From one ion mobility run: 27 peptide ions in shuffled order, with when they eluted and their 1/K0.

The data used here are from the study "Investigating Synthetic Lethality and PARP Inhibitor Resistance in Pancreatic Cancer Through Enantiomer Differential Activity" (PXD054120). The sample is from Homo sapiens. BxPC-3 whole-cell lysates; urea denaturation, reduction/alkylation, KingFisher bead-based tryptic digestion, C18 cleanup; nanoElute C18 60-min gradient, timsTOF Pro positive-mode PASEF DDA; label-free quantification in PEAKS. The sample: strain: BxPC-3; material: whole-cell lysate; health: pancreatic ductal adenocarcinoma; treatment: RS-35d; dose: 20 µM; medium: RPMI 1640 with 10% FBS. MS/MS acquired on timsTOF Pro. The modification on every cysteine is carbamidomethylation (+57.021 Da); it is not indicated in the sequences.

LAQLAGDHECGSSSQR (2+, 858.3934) RT 14.8 min; 1/K0 = 1.098
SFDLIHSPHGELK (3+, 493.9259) RT 27.0 min; 1/K0 = 0.821
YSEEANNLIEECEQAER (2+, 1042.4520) RT 31.2 min; 1/K0 = 1.159
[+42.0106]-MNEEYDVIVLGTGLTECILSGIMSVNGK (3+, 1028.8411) RT 58.9 min; 1/K0 = 1.247
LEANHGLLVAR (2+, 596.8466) RT 22.1 min; 1/K0 = 0.939
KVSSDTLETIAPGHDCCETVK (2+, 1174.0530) RT 24.3 min; 1/K0 = 1.230
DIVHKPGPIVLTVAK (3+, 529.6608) RT 29.7 min; 1/K0 = 0.866
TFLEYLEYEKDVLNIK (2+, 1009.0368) RT 51.6 min; 1/K0 = 1.303
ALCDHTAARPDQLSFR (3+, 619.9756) RT 24.4 min; 1/K0 = 0.899
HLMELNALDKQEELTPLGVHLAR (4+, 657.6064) RT 39.1 min; 1/K0 = 0.961
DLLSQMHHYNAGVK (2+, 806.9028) RT 28.3 min; 1/K0 = 1.097
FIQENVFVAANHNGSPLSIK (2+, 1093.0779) RT 38.3 min; 1/K0 = 1.322
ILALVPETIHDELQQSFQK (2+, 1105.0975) RT 47.1 min; 1/K0 = 1.333
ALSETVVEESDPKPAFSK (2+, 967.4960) RT 28.5 min; 1/K0 = 1.221
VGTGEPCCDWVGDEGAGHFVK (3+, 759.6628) RT 32.0 min; 1/K0 = 0.973
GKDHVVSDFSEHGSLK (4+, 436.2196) RT 17.6 min; 1/K0 = 0.749
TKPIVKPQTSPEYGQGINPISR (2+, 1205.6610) RT 25.5 min; 1/K0 = 1.262
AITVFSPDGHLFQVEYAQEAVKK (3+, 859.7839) RT 40.9 min; 1/K0 = 1.075
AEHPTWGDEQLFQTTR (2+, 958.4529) RT 32.9 min; 1/K0 = 1.122
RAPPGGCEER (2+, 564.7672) RT 7.4 min; 1/K0 = 0.887
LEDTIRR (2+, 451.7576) RT 18.0 min; 1/K0 = 0.794
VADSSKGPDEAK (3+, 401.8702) RT 9.7 min; 1/K0 = 0.741
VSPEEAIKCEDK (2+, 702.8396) RT 19.8 min; 1/K0 = 1.000
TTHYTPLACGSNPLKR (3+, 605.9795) RT 22.0 min; 1/K0 = 0.926
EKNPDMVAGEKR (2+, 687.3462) RT 11.3 min; 1/K0 = 0.953
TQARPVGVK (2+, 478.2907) RT 10.5 min; 1/K0 = 0.832
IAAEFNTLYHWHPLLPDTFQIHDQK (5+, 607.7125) RT 45.3 min; 1/K0 = 0.904